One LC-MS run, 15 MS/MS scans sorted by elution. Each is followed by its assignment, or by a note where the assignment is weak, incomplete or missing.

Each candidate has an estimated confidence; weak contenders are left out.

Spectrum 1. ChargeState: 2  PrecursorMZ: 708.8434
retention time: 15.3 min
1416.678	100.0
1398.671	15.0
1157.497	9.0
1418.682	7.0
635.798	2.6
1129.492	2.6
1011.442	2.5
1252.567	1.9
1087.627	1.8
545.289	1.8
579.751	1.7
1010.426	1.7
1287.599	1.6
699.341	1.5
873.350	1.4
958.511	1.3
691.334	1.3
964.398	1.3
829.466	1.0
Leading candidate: Q(+0.98)AEEEREHFLK
Assignment confidence: good, 85%
Lower-ranked matches: another sequence or form [speculative, 15%]
Cleavages seen: 6 of 10
Order not shown by the fragments: Q1-E4, R6-E7
Peak annotations:
| m/z | ion |
|---|---|
| 635.798 | b(10)^2 |
| 829.466 | y(6) |
| 873.350 | b(7) |
| 958.511 | y(7) |
| 1010.426 | b(8) |
| 1129.492 | a(9) |
| 1157.497 | b(9) |
| 1252.567 | b(10)-H2O |
| 1416.678 | prec |

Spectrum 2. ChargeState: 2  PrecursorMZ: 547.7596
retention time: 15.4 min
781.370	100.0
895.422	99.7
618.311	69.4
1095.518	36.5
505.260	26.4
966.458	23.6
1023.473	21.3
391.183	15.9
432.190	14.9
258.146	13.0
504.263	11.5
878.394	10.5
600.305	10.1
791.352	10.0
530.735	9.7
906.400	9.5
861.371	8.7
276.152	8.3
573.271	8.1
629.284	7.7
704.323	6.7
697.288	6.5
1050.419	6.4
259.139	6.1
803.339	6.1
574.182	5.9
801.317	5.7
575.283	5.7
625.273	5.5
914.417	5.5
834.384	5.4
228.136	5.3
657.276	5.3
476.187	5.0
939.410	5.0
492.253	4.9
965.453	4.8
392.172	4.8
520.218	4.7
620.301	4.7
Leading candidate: AGANYNIN(+0.98)EK
Assignment confidence: firm, 99%
Lower-ranked matches: none
Cleavages seen: 8 of 9
Order not shown by the fragments: E9-K10
Peak annotations:
| m/z | ion |
|---|---|
| 228.136 | int(NI) |
| 258.146 | y(2)-H2O |
| 276.152 | y(2) |
| 391.183 | y(3) |
| 504.263 | y(4) |
| 600.305 | y(5)-H2O |
| 618.311 | y(5) |
| 704.323 | b(7) |
| 781.370 | y(6) |
| 878.394 | y(7)-NH3 |
| 895.422 | y(7) |
| 966.458 | y(8) |
| 1023.473 | y(9) |

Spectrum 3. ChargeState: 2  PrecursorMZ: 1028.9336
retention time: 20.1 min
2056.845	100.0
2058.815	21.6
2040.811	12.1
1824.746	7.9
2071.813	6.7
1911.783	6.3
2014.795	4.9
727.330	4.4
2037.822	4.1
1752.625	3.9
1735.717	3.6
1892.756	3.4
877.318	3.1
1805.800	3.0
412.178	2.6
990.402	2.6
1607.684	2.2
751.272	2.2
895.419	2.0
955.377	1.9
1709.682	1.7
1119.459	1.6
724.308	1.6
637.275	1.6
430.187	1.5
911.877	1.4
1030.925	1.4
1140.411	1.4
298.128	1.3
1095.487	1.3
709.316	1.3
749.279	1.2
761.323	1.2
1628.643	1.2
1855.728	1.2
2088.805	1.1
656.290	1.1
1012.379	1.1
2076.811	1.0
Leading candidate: AEGTAPEAPAAESESTTEASE with a sodium ion in place of a proton (+21.982 Da) (unlocalised)
Assignment confidence: tentative, 40%
Lower-ranked matches: another sequence or form [tentative, 60%]
Peak annotations:
| m/z | ion |
|---|---|
| 412.178 | b(5)-H2O |
| 430.187 | b(5) |
| 637.275 | y(6) |
| 656.290 | b(7) |
| 709.316 | b(8)-H2O |
| 724.308 | y(7) |
| 727.330 | b(8) |
| 895.419 | b(10) |
| 1095.487 | b(12) |
| 2056.845 | prec |

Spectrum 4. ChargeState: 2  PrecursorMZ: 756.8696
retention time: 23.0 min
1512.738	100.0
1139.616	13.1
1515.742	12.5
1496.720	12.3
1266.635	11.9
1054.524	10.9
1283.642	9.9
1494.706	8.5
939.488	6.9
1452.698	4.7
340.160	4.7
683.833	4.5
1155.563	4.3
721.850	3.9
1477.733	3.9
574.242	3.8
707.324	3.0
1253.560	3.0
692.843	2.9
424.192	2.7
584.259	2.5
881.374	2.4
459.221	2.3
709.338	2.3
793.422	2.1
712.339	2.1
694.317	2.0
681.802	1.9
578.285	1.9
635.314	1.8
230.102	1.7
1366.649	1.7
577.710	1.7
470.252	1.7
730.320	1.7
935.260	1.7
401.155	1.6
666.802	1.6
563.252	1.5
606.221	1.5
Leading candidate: AGTQTDFDGKYS(-18.01)IK
Assignment confidence: tentative, 45%
Lower-ranked matches: AGTQTDFD(-18.01)GKYSIK [tentative, 40%]; another sequence or form [speculative, 15%]
Peak annotations, taking the likeliest candidate:
| m/z | ion |
|---|---|
| 340.160 | b(4)-H2O |
| 459.221 | b(5) |
| 470.252 | y(8)^2 |
| 574.242 | b(6) |
| 578.285 | y(10)^2 |
| 584.259 | b(11)-NH3^2 |
| 683.833 | y(12)-H2O^2 |
| 692.843 | y(12)^2 |
| 712.339 | y(13)-H2O^2 |
| 939.488 | y(8) |
| 1054.524 | y(9) |
| 1155.563 | y(10) |
| 1253.560 | b(12) |
| 1283.642 | y(11) |
| 1366.649 | b(13) |
| 1512.738 | prec |

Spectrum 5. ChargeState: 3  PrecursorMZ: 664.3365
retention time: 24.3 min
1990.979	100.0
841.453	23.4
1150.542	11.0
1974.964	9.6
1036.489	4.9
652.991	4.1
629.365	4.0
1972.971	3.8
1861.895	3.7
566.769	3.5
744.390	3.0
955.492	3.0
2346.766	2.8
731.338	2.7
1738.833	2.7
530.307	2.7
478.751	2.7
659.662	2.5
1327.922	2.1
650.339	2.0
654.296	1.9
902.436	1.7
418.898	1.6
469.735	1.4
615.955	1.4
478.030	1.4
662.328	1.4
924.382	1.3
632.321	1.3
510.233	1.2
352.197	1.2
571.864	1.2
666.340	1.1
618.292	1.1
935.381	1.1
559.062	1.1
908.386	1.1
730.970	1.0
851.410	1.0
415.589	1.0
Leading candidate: KGDYLDTN(+0.98)KNPDVNLGAR
Assignment confidence: good, 85%
Lower-ranked matches: another sequence or form [speculative, 15%]
Cleavages seen: 7 of 17
Order not shown by the fragments: K1-D6, T7-N8, N14-R18
Peak annotations:
| m/z | ion |
|---|---|
| 469.735 | y(9)-NH3^2 |
| 510.233 | b(9)-NH3^2 |
| 530.307 | y(5) |
| 566.769 | b(10)-H2O^2 |
| 629.365 | y(6) |
| 650.339 | y(12)^2 |
| 731.338 | b(13)^2 |
| 744.390 | y(7) |
| 841.453 | y(8) |
| 908.386 | b(8) |
| 955.492 | y(9) |
| 1036.489 | b(9) |
| 1150.542 | b(10) |
| 1990.979 | prec |

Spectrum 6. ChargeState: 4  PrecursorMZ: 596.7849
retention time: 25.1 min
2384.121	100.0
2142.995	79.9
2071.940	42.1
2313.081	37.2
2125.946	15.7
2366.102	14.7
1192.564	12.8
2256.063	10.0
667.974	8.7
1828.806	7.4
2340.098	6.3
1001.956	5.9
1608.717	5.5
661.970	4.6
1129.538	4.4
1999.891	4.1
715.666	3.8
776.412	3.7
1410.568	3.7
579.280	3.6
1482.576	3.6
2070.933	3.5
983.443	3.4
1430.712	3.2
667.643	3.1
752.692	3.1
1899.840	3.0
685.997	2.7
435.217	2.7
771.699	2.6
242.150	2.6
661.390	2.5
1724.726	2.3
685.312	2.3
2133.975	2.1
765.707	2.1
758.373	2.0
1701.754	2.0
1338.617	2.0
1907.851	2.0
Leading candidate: AGLAATAESYKQHNQDLINSSK with a calcium ion in place of two protons (+37.947 Da) (unlocalised)
Assignment confidence: tentative, 40%
Lower-ranked matches: another sequence or form [tentative, 60%]
Peak annotations:
| m/z | ion |
|---|---|
| 242.150 | b(3) |
| 435.217 | y(4) |
| 661.390 | y(6) |
| 667.643 | y(17)^3 |
| 752.692 | y(20)^3 |
| 771.699 | y(21)^3 |
| 776.412 | y(7) |
| 1192.564 | prec^2 |
| 1608.717 | b(15) |
| 1828.806 | y(15) |
| 1899.840 | y(16) |
| 2071.940 | y(18) |
| 2125.946 | y(19)-NH3 |
| 2133.975 | b(20)-NH3 |
| 2142.995 | y(19) |
| 2256.063 | y(20) |
| 2313.081 | y(21) |
| 2384.121 | prec |

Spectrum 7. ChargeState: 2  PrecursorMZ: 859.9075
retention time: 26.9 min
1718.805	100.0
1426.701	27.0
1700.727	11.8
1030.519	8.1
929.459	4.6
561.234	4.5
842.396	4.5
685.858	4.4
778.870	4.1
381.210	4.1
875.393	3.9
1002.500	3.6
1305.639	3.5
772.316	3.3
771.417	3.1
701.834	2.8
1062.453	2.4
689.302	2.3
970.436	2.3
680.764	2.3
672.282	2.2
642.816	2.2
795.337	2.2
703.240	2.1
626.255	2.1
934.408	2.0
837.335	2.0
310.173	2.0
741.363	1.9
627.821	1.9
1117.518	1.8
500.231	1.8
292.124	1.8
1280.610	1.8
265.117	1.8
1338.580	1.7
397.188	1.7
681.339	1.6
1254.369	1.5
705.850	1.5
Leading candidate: YQ(+0.98)GPNQTGTYNLAYK
Assignment confidence: fair, 65%
Lower-ranked matches: YQGPNQTGTYNLAYK selected as M+1 [speculative, 20%]; YQGPN(+0.98)QTGTYNLAYK [speculative, 15%]
Peak annotations, taking the likeliest candidate:
| m/z | ion |
|---|---|
| 265.117 | a(2) |
| 310.173 | y(2) |
| 381.210 | y(3) |
| 561.234 | b(5) |
| 627.821 | y(11)-H2O^2 |
| 689.302 | b(6) |
| 771.417 | y(6) |
| 772.316 | b(7)-H2O |
| 929.459 | y(8) |
| 1030.519 | y(9) |
| 1338.580 | b(12) |
| 1426.701 | y(13) |
| 1718.805 | prec |

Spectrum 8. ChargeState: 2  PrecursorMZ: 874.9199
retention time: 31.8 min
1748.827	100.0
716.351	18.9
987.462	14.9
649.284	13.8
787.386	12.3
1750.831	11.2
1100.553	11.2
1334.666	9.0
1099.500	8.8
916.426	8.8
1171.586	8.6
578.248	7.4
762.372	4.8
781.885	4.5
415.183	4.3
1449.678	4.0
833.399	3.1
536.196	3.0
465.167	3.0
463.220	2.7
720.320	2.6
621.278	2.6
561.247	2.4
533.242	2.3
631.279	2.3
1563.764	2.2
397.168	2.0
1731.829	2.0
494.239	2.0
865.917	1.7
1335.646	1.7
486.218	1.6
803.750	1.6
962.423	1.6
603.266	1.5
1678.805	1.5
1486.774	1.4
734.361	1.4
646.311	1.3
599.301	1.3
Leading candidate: ADIDYALAEAHT(-18.01)TYGR
Assignment confidence: tentative, 40%
Lower-ranked matches: ADIDYALAEAHTT(-18.01)YGR [tentative, 40%]; another sequence or form [speculative, 20%]
Peak annotations, taking the likeliest candidate:
| m/z | ion |
|---|---|
| 397.168 | b(4)-H2O |
| 415.183 | b(4) |
| 463.220 | int(IDYA) |
| 494.239 | y(9)^2 |
| 578.248 | b(5) |
| 631.279 | b(6)-H2O |
| 649.284 | b(6) |
| 716.351 | y(6) |
| 762.372 | b(7) |
| 781.885 | y(14)^2 |
| 787.386 | y(7) |
| 833.399 | b(8) |
| 865.917 | prec-H2O^2 |
| 916.426 | y(8) |
| 987.462 | y(9) |
| 1100.553 | y(10) |
| 1171.586 | y(11) |
| 1334.666 | y(12) |
| 1449.678 | y(13) |
| 1748.827 | prec |

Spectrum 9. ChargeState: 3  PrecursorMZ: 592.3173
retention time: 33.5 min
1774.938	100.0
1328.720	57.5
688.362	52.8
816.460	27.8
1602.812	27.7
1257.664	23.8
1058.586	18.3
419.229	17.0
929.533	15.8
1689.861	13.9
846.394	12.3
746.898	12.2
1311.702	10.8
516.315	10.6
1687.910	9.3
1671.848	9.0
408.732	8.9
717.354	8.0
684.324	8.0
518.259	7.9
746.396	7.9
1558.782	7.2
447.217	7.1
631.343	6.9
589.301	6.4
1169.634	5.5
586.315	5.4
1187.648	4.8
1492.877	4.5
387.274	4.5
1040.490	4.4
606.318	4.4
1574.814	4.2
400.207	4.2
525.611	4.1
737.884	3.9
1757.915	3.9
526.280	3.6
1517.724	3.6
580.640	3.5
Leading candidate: SLT(-18.01)YAAQELKGDELVR
Assignment confidence: fair, 65%
Lower-ranked matches: S(-18.01)LTYAAQELKGDELVR [speculative, 25%]
Peak annotations, taking the likeliest candidate:
| m/z | ion |
|---|---|
| 387.274 | y(3) |
| 408.732 | y(7)^2 |
| 419.229 | a(4) |
| 447.217 | b(4) |
| 516.315 | y(4) |
| 518.259 | b(5) |
| 525.611 | y(14)^3 |
| 586.315 | prec-H2O^3 |
| 589.301 | b(6) |
| 631.343 | y(5) |
| 688.362 | y(6) |
| 717.354 | b(7) |
| 737.884 | y(13)-NH3^2 |
| 746.396 | y(13)^2 |
| 746.898 | y(13)^2 isotope |
| 816.460 | y(7) |
| 846.394 | b(8) |
| 929.533 | y(8) |
| 1058.586 | y(9) |
| 1169.634 | y(10)-NH3 |
| 1257.664 | y(11) |
| 1311.702 | y(12)-NH3 |
| 1328.720 | y(12) |
| 1574.814 | y(14) |
| 1687.910 | y(15) |
| 1774.938 | prec |

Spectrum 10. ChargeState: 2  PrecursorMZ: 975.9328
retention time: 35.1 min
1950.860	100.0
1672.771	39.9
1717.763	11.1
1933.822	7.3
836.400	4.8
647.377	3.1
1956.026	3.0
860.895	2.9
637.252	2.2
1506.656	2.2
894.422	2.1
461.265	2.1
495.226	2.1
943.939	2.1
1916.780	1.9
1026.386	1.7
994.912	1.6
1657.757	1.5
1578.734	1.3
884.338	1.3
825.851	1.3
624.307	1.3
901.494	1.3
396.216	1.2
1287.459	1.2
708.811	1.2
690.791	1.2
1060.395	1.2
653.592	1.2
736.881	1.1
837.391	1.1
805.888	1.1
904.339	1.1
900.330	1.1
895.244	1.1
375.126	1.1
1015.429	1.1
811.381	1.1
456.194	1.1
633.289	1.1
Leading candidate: YDPFNNN(+0.98)QM(+15.99)YSVNSIK
Assignment confidence: speculative, 10%
Lower-ranked matches: YDPFNN(+0.98)NQM(+15.99)YSVNSIK [speculative, 10%]; YDPFNNNQ(+0.98)M(+15.99)YSVNSIK [speculative, 5%]; another sequence or form [fair, 75%]
Peak annotations, taking the likeliest candidate:
| m/z | ion |
|---|---|
| 461.265 | y(4) |
| 637.252 | b(5) |
| 647.377 | y(6) |
| 1287.459 | b(10)-NH3 |
| 1672.771 | y(14) |
| 1950.860 | prec |

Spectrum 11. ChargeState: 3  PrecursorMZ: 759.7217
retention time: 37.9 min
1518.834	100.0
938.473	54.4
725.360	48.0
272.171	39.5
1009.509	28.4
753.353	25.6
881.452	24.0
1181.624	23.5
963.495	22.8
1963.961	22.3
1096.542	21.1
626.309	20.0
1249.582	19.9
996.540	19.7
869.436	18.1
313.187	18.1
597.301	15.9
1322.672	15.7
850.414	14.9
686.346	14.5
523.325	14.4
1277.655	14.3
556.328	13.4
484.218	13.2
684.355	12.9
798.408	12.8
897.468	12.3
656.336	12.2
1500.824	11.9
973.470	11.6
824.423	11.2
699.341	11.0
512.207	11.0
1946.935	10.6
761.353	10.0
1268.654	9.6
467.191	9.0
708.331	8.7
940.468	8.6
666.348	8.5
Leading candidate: AGIAPLTTDGVNASAGGVQIN(-17.03)DPR
Assignment confidence: fair, 75%
Lower-ranked matches: another sequence or form [speculative, 25%]
Peak annotations:
| m/z | ion |
|---|---|
| 272.171 | y(2) |
| 313.187 | b(4) |
| 467.191 | y(4)-NH3 |
| 484.218 | y(4) |
| 523.325 | b(6) |
| 597.301 | y(5) |
| 708.331 | y(6)-NH3 |
| 725.360 | y(6) |
| 824.423 | y(7) |
| 881.452 | y(8) |
| 897.468 | b(10) |
| 938.473 | y(9) |
| 996.540 | b(11) |
| 1009.509 | y(10) |
| 1096.542 | y(11) |
| 1181.624 | b(13) |
| 1268.654 | b(14) |
| 1322.672 | b(15)-NH3 |

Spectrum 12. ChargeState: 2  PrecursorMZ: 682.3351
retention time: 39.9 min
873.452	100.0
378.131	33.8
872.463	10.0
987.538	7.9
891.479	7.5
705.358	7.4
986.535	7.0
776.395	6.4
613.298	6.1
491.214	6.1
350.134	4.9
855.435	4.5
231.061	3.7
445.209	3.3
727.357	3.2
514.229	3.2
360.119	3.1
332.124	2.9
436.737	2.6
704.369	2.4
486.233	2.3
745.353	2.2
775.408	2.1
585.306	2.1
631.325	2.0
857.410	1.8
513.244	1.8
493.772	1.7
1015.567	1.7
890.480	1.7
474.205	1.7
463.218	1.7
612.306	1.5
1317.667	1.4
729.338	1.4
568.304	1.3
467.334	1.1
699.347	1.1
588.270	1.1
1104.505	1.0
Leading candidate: DDFLPAN(-17.03)TFVNK
Assignment confidence: speculative, 20%
Lower-ranked matches: DDFLPANTFVN(-17.03)K [speculative, 20%]; another sequence or form [tentative, 60%]
Peak annotations, taking the likeliest candidate:
| m/z | ion |
|---|---|
| 231.061 | b(2) |
| 350.134 | a(3) |
| 360.119 | b(3)-H2O |
| 378.131 | b(3) |
| 445.209 | int(N(-17.03)TFV) |
| 463.218 | a(4) |
| 491.214 | b(4) |
| 493.772 | y(9)^2 |
| 514.229 | int(PAN(-17.03)TF) |
| 588.270 | b(5) |
| 613.298 | int(PAN(-17.03)TFV) |
| 705.358 | y(6) |
| 776.395 | y(7) |
| 855.435 | y(8)-H2O |
| 873.452 | y(8) |
| 986.535 | y(9) |
| 987.538 | y(9) isotope |

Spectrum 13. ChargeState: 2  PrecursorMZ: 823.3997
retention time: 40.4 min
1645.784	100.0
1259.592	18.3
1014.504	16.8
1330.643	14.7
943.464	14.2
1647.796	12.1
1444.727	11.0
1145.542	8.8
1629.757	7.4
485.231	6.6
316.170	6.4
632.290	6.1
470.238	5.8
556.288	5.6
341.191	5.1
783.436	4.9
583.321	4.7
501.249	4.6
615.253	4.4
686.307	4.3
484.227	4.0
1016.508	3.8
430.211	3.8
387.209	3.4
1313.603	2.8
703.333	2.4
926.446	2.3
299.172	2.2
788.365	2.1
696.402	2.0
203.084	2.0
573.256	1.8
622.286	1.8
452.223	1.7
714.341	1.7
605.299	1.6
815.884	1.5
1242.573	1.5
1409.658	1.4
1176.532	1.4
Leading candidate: AMLANMAC(+57.02)SLIEH(+57.02)K
Assignment confidence: fair, 70%
Lower-ranked matches: another sequence or form [speculative, 30%]
Peak annotations:
| m/z | ion |
|---|---|
| 203.084 | b(2) |
| 299.172 | int(LAN) |
| 316.170 | b(3) |
| 341.191 | y(2) |
| 387.209 | b(4) |
| 430.211 | int(MLAN) |
| 452.223 | y(3)-H2O |
| 470.238 | y(3) |
| 484.227 | b(5)-NH3 |
| 501.249 | b(5) |
| 583.321 | y(4) |
| 615.253 | b(6)-NH3 |
| 632.290 | b(6) |
| 686.307 | b(7)-NH3 |
| 696.402 | y(5) |
| 703.333 | b(7) |
| 783.436 | y(6) |
| 926.446 | y(7)-NH3 |
| 943.464 | y(7) |
| 1014.504 | y(8) |
| 1145.542 | y(9) |
| 1242.573 | y(10)-NH3 |
| 1259.592 | y(10) |
| 1313.603 | y(11)-NH3 |
| 1330.643 | y(11) |
| 1645.784 | prec |

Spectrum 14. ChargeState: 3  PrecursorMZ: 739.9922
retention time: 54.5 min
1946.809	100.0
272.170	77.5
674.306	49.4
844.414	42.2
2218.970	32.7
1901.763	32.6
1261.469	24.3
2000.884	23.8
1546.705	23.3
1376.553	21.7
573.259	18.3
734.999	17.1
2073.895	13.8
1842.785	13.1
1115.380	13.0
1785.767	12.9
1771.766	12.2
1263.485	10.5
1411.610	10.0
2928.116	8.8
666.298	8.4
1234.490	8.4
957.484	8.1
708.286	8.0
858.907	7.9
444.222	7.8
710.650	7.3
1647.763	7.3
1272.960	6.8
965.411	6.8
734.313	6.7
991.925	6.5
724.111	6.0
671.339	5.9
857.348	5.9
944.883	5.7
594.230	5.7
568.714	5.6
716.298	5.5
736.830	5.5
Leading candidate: FAVDASNLFNEIGLTEGDPR + an iron(III) ion in place of three protons (+52.911 Da) (site open)
Assignment confidence: tentative, 40%
Lower-ranked matches: another sequence or form [tentative, 60%]
Peak annotations:
| m/z | ion |
|---|---|
| 272.170 | y(2) |
| 444.222 | y(4) |
| 573.259 | y(5) |
| 674.306 | y(6) |
| 734.313 | prec-NH3^3 |
| 844.414 | y(8) |
| 957.484 | y(9) |
| 991.925 | y(18)-NH3^2 |
| 1261.469 | b(11) |
| 1785.767 | y(16) |
| 1946.809 | b(18) |

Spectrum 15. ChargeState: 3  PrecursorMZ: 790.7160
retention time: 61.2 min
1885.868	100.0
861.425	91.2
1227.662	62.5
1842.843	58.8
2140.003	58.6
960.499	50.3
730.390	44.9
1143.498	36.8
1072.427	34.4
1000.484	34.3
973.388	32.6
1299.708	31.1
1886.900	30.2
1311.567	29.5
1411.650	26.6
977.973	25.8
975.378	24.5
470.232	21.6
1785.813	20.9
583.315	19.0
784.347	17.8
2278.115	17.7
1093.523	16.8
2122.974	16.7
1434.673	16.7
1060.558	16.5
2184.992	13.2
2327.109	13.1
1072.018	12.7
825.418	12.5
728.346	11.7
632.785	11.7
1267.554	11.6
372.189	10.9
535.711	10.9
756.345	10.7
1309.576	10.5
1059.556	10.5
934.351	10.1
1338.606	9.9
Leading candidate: SVGQITAFDVAP(+15.99)AVVMFLGEHK plus a calcium ion in place of two protons (+37.947 Da), site not determined
Assignment confidence: tentative, 40%
Lower-ranked matches: another sequence or form [tentative, 60%]
Peak annotations:
| m/z | ion |
|---|---|
| 372.189 | b(4) |
| 470.232 | y(4) |
| 583.315 | y(5) |
| 730.390 | y(6) |
| 861.425 | y(7) |
| 960.499 | y(8) |
| 1059.556 | y(9) |
| 1311.567 | b(13) |
| 1885.868 | y(17) |

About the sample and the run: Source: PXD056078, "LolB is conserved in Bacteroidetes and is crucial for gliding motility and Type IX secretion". The sample originates from Flavobacterium johnsoniae. The proteins underwent trypsin digestion. Instrument used: timsTOF Pro.